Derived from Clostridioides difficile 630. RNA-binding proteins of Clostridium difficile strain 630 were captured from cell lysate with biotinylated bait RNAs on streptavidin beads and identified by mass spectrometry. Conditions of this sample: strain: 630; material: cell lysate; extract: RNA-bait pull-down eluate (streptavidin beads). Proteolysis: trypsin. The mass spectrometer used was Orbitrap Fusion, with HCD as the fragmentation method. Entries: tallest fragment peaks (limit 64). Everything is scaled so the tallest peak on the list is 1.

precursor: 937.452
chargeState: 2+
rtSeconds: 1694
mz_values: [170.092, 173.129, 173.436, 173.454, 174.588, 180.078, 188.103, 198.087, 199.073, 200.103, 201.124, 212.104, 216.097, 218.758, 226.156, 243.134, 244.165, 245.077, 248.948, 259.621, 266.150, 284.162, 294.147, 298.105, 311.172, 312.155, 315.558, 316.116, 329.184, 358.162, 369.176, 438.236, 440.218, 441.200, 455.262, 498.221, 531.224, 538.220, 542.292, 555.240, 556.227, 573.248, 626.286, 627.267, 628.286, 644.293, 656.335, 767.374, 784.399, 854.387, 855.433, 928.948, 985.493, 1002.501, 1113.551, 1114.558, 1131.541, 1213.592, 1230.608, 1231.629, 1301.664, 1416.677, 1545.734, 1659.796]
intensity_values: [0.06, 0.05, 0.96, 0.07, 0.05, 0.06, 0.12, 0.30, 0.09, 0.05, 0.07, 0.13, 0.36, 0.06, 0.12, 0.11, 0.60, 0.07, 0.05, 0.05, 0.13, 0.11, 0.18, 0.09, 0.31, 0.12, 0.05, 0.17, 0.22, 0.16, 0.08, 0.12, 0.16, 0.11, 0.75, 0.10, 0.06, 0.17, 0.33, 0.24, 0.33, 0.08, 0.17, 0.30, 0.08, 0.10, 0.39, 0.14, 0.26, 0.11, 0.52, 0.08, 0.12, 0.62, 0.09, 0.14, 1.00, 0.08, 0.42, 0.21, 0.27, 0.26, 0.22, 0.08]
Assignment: QSIEDAVEFAQNSPNPK
Confidence: 99%
Mods: none
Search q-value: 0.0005
Protein's organism: Clostridioides difficile
Precursor neutral mass: 1872.889 Da
Order taken from the database: Q1-S2, P14-N15, P16-K17
Matched peaks: 173.129 int(SI-CO), 188.103 a2+, 198.087 b2-H2O+, 199.073 b2-NH3+, 200.103 int(AQ), 201.124 int(SI), 212.104 int(PN), 216.097 b2+, 226.156 y2-H2O+, 243.134 int(IE), 244.165 y2+, 245.077 int(ED), 298.105 int(EDA-H2O), 311.172 b3-H2O+, 312.155 b3-NH3+, 316.116 int(EDA), 329.184 b3+, 358.162 int(IED), 438.236 y4-NH3+, 440.218 b4-H2O+, 441.200 b4-NH3+, 455.262 y4+, 542.292 y5+, 555.240 b5-H2O+, 556.227 b5-NH3+, 573.248 b5+, 626.286 b6-H2O+, 627.267 b6-NH3+, 644.293 b6+, 656.335 y6+, 767.374 y7-NH3+, 784.399 y7+, 854.387 b8-H2O+, 855.433 y8+, 928.948 p-NH3++, 985.493 y9-NH3+, 1002.501 y9+, 1113.551 y10-H2O+, 1131.541 y10+, 1213.592 y11-NH3+, 1230.608 y11+, 1301.664 y12+, 1416.677 y13+, 1545.734 y14+